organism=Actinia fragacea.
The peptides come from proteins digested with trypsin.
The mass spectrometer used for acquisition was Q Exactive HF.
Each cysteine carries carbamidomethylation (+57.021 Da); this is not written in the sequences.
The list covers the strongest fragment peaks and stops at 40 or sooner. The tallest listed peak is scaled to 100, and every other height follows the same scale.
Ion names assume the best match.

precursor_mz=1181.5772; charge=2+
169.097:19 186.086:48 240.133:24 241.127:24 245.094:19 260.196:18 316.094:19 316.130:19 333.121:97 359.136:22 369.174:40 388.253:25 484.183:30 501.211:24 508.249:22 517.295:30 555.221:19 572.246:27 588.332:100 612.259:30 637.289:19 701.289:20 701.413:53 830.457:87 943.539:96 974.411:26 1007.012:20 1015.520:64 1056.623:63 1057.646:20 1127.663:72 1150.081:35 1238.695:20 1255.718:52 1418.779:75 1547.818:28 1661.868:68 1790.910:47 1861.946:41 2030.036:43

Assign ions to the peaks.
260.196: y2
388.253: y3
517.295: y4
588.332: y5
701.413: y6
830.457: y7
943.539: y8
1056.623: y9
1127.663: y10
1255.718: y11
1418.779: y12
1547.818: y13
1661.868: y14
1790.910: y15
1861.946: y16
2030.036: y18
1015.520: y18(2+)
186.086: b2
333.121: b3
501.211: b5
572.246: b6
701.289: b7
1238.695: y11-NH3
1007.012: y18-NH3(2+)
316.094: b3-NH3
484.183: b5-NH3
508.249: b6-CH4SO
555.221: b6-NH3
637.289: b7-CH4SO
169.097: internal-PA
240.133: internal-PAA
245.094: internal-M(+15.99)P
316.130: internal-M(+15.99)PA
359.136: internal-NM(+15.99)P
369.174: internal-PAAE
612.259: internal-PAAENE

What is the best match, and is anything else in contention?
ANM(+15.99)PAAENEYQAIIEIAEQIK
Certainty: 90%